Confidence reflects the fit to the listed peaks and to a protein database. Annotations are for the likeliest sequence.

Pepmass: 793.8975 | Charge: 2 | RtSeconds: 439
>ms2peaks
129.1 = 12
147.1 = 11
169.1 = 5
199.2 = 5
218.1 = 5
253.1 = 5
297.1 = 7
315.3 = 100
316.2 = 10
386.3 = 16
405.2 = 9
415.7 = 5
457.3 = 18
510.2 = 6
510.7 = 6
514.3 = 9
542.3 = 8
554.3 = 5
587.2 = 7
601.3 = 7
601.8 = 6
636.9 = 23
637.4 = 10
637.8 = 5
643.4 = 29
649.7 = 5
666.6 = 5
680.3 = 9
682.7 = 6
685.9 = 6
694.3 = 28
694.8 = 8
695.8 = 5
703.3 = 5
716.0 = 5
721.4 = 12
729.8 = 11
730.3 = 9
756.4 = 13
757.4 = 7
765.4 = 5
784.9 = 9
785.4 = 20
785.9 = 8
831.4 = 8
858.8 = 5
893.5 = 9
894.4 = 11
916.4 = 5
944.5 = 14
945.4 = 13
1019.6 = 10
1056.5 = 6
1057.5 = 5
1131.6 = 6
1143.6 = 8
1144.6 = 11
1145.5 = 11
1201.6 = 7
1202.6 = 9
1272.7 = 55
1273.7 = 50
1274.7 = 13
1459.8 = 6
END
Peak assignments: 147.1 [y1 +K]; 218.1 [y2 +A]; 386.3 [y4 +AP]; 457.3 [y5 +A]; 643.4 [y7 +GE]; 756.4 [y8 +I]; 893.5 [y9 +H]; 1056.5 [y10 +Y]; 1143.6 [y11 +S]; 1272.7 [y12 +E]; 729.8 [y14 2+ +AD]; 694.3 [b6]; 831.4 [b7 +H]; 944.5 [b8 +I]; 1201.6 [b11 +GEA]; 129.1 [y1-H2O]; 514.3 [b5-NH3]; 916.4 [a8]; 315.3 [y3 or b3]; 636.9 [y12 2+ or b12 2+]; 784.9 [parent-H2O 2+]; 757.4 [y8 isotope]; 1057.5 [y10 isotope]; 1273.7 [y12 isotope]
Shortlist:
#1 KADESYHIGEAAPAK - confident
PTMs: none | Calculated mass: 1585.7736 Da | Mass error: +4.3 ppm | Backbone bonds with an ion: 11 of 14 | Protein match: Carbamoyl-phosphate synthase L chain ATP-binding (Nmar_0273, A9A341) | Order taken from the database: A2-D3, G9-E10, A12-P13

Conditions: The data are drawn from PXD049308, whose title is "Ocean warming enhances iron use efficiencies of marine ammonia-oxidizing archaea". Biological source: Nitrosopumilus maritimus SCM1. Sample details: strain: SCM1; material: whole cells; medium: trace metal clean medium with 1 mM ammonia. Digested with trypsin. Run on Orbitrap Fusion. MS2 resolution: low (0.5 m/z tolerance).